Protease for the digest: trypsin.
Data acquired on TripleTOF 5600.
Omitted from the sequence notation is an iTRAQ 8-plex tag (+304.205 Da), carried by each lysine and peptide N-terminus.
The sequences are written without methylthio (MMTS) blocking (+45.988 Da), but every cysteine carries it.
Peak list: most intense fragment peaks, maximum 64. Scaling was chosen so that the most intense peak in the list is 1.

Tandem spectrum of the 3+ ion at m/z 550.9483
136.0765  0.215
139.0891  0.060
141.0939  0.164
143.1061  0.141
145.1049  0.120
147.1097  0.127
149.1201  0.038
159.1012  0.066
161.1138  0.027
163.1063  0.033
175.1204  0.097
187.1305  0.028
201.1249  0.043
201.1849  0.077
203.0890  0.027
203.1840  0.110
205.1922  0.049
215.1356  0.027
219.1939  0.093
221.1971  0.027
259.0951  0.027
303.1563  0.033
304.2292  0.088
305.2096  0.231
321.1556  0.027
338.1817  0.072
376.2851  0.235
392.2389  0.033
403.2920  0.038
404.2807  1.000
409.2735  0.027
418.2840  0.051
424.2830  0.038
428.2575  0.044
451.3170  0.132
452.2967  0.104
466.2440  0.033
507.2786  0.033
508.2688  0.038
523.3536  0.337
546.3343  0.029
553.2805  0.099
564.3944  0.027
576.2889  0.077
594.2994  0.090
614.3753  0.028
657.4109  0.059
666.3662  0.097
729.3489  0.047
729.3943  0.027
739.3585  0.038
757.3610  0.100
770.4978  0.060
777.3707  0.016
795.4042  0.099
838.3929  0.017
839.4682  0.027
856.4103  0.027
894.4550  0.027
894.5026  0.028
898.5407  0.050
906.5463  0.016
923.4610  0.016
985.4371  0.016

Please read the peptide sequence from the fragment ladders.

A precursor at m/z 550.9483 with charge 3+ means a neutral mass of 1649.823 Da.

The y ladder begins at 19.018 (water plus a proton) and is read from the C-terminus:
y1 175.1204: +156.1026 = R
y2 338.1817: +163.0613 = Y
y3 466.2440: +128.0623 = Q
y4 553.2805: +87.0365 = S
y5 666.3662: +113.0857 = L/I
y6 795.4042: +129.0380 = E
y7 894.4550: +99.0508 = V
Taking the last y ion from MH+ leaves 756.38 = a gap, left open

The b ladder begins at 1.007 (a proton) and is read from the N-terminus:
b1 392.2389: +391.2316 = S with the terminal +304.21
b2 507.2786: +115.0397 = D
b3 594.2994: +87.0208 = S
b4 757.3610: +163.0616 = Y

Match: SDSYVELSQYR, calculated mass 1649.820 Da. The steps do not tell L from I, so the letters chosen there are not shown by the ladders.

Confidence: 99%
Peak assignments:
136.0765: imm. Y
175.1204: y1
321.1556: y2-NH3
338.1817: y2
392.2389: b1
466.2440: y3
507.2786: b2
553.2805: y4
576.2889: b3-H2O
594.2994: b3
666.3662: y5
739.3585: b4-H2O
757.3610: b4
795.4042: y6
894.4550: y7